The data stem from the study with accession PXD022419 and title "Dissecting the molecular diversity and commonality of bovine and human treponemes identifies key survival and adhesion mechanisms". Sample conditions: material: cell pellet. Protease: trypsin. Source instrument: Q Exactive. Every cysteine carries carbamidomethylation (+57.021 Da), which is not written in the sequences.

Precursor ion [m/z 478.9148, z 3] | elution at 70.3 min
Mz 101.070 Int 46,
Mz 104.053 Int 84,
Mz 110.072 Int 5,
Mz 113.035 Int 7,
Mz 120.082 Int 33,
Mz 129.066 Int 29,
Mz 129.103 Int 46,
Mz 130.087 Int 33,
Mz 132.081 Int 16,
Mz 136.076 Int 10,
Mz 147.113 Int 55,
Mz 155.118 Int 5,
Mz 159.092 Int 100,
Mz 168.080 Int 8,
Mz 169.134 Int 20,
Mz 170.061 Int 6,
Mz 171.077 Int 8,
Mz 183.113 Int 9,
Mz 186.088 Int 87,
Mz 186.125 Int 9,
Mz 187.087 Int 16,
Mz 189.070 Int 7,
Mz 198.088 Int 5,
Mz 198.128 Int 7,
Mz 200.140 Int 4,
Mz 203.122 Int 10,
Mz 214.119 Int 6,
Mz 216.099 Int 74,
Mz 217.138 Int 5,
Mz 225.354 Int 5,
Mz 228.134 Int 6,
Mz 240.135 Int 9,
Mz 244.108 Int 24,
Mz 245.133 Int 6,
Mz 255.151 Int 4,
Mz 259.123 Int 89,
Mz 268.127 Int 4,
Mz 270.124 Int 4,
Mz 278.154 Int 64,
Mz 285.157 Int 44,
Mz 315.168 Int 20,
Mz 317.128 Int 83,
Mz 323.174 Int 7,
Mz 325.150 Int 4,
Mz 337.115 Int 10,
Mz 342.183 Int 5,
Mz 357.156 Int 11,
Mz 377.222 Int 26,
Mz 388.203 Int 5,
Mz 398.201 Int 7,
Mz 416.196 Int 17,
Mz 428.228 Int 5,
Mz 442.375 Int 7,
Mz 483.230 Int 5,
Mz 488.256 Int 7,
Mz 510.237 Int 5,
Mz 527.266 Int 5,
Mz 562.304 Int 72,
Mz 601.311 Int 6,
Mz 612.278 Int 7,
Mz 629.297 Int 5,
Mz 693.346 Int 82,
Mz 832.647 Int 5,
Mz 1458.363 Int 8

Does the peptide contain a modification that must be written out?
None to report.

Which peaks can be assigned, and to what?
[(101.07, "imm(Q)"), (104.05, "imm(M)"), (129.07, "internal-AG"), (129.10, "y1-H2O"), (130.09, "y1-NH3"), (147.11, "y1"), (159.09, "imm(W)"), (186.09, "internal-GQ"), (186.13, "internal-NV-CO"), (189.07, "internal-MG"), (198.09, "b2-H2O"), (200.14, "internal-QV-CO"), (214.12, "internal-NV"), (216.10, "b2"), (217.14, "internal-LM-CO"), (228.13, "internal-QV"), (244.11, "internal-GW"), (245.13, "internal-LM"), (278.15, "y2"), (285.16, "internal-NVA"), (315.17, "b3"), (317.13, "internal-MGQ"), (377.22, "y3"), (416.20, "internal-MGQV"), (428.23, "internal-AGWL"), (488.26, "y4-NH3"), (562.30, "y5"), (612.28, "b6-NH3"), (693.35, "y6")]

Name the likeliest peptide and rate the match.
TNVAGWLMGQVMK
Assignment confidence: almost certain
Other possibilities: none in contention

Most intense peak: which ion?
At m/z 159.092 the ion is imm(W), which denotes the immonium ion of tryptophan.